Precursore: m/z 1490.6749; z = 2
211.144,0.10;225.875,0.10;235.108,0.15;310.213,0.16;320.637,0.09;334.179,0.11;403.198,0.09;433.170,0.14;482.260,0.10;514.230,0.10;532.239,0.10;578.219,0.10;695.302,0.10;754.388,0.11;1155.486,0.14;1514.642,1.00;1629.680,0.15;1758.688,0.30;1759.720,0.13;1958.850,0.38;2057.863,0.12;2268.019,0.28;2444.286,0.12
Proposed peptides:
#1 SFVSEYPIVSIEDPFDQDDWETYAK | 0.90
Calculated mass: 2979.3338 Da
Error: +0.5 ppm
Explained intensity: 79%
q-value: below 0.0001
Observed mass: 2979.335 Da
Peaks accounted for:
y4: 482.26
y9: 1155.49
y12: 1514.64
y13: 1629.68
y14: 1758.69
y16: 1958.85
y17: 2057.86
y19: 2268.02
b2: 235.11
b3: 334.18
b4-H2O: 403.20
b5-H2O: 532.24
b6-H2O: 695.30
internal PI: 211.14
internal PIV: 310.21

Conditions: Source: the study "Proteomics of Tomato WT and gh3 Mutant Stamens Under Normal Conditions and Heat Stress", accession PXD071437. The sample was taken from Solanum lycopersicum. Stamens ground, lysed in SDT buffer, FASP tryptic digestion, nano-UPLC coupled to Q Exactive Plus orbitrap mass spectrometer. The digestion used trypsin.